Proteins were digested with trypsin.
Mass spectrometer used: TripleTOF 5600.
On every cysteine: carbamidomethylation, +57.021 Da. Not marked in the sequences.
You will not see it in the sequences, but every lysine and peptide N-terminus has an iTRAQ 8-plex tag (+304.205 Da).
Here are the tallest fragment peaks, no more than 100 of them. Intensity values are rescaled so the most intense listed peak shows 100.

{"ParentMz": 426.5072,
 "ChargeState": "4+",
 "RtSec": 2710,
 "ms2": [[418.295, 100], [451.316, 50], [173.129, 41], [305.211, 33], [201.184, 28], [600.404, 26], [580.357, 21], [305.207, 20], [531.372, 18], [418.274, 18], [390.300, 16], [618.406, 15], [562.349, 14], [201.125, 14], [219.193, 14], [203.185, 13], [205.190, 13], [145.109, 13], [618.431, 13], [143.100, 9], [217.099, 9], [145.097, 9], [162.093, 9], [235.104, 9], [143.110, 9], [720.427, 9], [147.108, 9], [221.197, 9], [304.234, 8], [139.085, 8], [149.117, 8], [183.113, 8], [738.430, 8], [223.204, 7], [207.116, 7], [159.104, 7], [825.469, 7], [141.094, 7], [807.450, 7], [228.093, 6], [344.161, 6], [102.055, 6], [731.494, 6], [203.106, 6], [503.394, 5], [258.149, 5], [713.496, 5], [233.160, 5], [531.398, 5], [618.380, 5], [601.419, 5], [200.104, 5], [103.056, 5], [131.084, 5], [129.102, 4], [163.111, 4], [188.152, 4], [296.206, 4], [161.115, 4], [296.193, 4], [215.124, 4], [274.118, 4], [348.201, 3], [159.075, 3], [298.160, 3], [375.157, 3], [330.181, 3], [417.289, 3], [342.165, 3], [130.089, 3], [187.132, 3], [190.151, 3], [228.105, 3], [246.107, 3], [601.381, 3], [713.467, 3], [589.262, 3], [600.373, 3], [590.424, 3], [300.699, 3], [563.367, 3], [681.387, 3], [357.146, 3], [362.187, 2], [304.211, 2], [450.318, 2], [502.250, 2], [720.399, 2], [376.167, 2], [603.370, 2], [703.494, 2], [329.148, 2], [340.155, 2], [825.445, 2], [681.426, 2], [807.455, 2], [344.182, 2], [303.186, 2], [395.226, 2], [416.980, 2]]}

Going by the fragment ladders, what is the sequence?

With a charge of 4+, the precursor at m/z 426.5072 amounts to 1702.000 Da as a neutral molecule.

y fragments, read from the C-terminus, starting with one water and one proton (19.018):
y1 451.316: +432.298 = K(+304.21)
y2 580.357: +129.041 = E
y4 738.430: +158.073 = a gap (could be A + S, or G + T, in either order)
y5 825.469: +87.039 = S
How far from the last y ion to MH+? 877.54 = a stretch of undetermined residues

b-ion ladder, read starting at the N-terminus, from a single proton (1.007):
b1 418.295: +417.288 = L/I with the terminal +304.21
b2 531.372: +113.077 = L/I
b3 618.406: +87.034 = S
b4 731.494: +113.088 = L/I

Across the two ladders, b 731.494 to the complement of y 825.469: 147.05 = F

Sequence with mass gaps: LLSLFS{158.073}EK. Leu and Ile weigh the same, so both are written L.

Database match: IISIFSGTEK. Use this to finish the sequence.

Gap 158.073 -> GT (158.069)
Peptide mass: 1702.013 Da (calculated).

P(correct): 99%
Ions assigned: 102.06 [imm. E], 246.11 [int SGT], 305.21 [intact tag], 390.30 [a1], 418.30 [b1], 451.32 [y1], 503.39 [a2], 531.37 [b2], 562.35 [y2-H2O], 580.36 [y2], 590.42 [a3], 600.40 [b3-H2O], 618.41 [b3], 703.49 [a4], 713.50 [b4-H2O], 720.43 [y4-H2O], 731.49 [b4], 738.43 [y4], 807.45 [y5-H2O], 825.47 [y5]